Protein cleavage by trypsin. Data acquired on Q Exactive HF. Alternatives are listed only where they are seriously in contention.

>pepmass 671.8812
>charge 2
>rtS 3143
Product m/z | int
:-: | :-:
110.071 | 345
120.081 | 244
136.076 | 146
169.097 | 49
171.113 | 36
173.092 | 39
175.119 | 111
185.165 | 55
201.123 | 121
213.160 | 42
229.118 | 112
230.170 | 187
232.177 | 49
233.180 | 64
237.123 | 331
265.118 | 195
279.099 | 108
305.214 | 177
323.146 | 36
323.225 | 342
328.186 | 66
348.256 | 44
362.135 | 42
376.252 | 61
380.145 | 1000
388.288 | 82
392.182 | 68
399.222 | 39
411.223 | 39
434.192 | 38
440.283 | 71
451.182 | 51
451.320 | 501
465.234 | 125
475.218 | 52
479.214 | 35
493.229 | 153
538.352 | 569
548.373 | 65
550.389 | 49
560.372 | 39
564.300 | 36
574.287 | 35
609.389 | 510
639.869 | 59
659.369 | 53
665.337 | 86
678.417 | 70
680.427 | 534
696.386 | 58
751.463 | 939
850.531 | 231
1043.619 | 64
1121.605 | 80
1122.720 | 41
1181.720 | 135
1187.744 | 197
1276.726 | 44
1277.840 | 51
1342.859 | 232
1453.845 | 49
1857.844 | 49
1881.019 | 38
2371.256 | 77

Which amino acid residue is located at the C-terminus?
Lysine, written K.

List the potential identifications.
{"TYDLVAAASK(tmtpro)": "almost certain"}

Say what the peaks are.
380.145 (b3) | 751.463 (y5) | 538.352 (y2) | 680.427 (y4) | 609.389 (y3) | 451.320 (y1) | 237.123 (a2) | 850.531 (y6) | 265.118 (b2) | 305.214 (tag ion) | 493.229 (b4) | 136.076 (immonium Y) | 465.234 (a4) | 201.123 (internal DL-CO) | 229.118 (internal DL) | 279.099 (internal YD) | 392.182 (internal YDL) | 328.186 (internal DLV) | 185.165 (internal LV-CO) | 475.218 (b4-H2O) | 362.135 (b3-H2O) | 213.160 (internal LV) | 399.222 (internal DLVA) | 171.113 (internal VA) | 574.287 (b5-H2O)

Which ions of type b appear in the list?
b2, b3 and b4.

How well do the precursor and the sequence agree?
Error in ppm: +1.0 (calculated m/z 671.8805).